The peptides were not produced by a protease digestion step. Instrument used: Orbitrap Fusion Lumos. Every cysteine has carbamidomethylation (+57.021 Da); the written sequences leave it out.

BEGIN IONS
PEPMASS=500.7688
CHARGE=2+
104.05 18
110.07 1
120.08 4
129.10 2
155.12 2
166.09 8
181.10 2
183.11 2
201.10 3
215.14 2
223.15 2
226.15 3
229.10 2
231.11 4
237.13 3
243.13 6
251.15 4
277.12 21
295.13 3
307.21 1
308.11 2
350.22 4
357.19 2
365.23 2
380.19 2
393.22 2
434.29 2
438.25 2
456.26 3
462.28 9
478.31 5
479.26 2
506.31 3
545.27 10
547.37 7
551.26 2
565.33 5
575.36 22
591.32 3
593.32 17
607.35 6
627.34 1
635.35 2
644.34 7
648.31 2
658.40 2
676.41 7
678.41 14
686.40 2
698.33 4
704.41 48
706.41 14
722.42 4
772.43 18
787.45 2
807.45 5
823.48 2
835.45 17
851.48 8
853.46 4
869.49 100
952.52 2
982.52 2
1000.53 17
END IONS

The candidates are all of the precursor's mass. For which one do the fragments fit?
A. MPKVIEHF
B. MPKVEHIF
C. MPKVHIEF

Candidate C. Matched b and y ions per candidate: 9 for A, 9 for B and 12 for C.

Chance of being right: 0.99
Interpreted peaks: y1 at 166.09, y2 at 295.13, y4 at 545.27, y5 at 644.34, y6 at 772.43, y7 at 869.49, b2 at 229.10, b3 at 357.19, b4 at 456.26, b5 at 593.32, b6 at 706.41, b7 at 835.45, y2-H2O at 277.12, y7-H2O at 851.48, b4-H2O at 438.25, a2 at 201.10, a5 at 565.33, a6 at 678.41, a7 at 807.45, precursor at 1000.53, internal-IE-CO at 215.14, internal-HI-CO at 223.15, internal-PK at 226.15, internal-VH at 237.13, internal-IE at 243.13, internal-HI at 251.15, internal-VHI at 350.22, internal-KVH at 365.23, internal-HIE at 380.19, internal-PKVH at 462.28, internal-KVHI at 478.31, internal-VHIE at 479.26, internal-PKVHI at 575.36, internal-PKVHIE at 704.41, M immonium at 104.05, H immonium at 110.07, F immonium at 120.08